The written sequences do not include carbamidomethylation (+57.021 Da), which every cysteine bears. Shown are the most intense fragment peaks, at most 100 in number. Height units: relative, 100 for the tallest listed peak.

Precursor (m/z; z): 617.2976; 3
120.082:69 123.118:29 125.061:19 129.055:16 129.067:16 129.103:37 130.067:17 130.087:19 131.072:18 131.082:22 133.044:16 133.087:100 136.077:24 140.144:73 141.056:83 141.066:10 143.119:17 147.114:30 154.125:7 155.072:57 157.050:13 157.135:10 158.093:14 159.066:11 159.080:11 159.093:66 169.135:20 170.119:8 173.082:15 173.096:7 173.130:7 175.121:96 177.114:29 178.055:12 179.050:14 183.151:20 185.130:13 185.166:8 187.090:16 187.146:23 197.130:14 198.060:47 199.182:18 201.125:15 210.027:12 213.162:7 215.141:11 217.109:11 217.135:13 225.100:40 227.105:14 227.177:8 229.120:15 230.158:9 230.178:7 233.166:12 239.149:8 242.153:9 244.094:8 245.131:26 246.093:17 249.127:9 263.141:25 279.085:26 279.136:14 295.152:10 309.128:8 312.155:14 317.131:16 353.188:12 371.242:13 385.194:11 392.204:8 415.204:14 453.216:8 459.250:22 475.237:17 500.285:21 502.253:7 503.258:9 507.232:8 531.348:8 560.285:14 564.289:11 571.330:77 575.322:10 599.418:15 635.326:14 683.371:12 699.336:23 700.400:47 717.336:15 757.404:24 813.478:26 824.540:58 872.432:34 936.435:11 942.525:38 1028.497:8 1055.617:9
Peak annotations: y1+ = 175.12 | F immonium = 120.08 | y5+ = 700.40 | y7+ = 942.53 | y6+ = 813.48 | b2+ = 279.09 | y3+ = 459.25 | C(cam) immonium = 133.04 | y1-NH3+ = 158.09 | y5-NH3+ = 683.37 | y2-NH3+ = 295.15 | y8+ = 1055.62
Ranked matches:
  MM(ox)LDQCLELQLFHR, weak, 55%
  M(ox)MLDQCLELQLFHR, weak, 45%
The fragments leave the site open.
Protein match: Spectrin alpha chain, non-erythrocytic 1 (SPTAN1, Q13813)
Protein positions: 1439-1452
Species: Homo sapiens

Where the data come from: The specimen is from Homo sapiens. Experimental condition: strain: Jurkat clone E6-1; material: cells; medium: RPMI-1640 with 10% FBS. Cleavage enzyme: trypsin. Source instrument: Q Exactive. Multiply charged fragments may be listed at their singly charged m/z, since the data were charge-deconvoluted.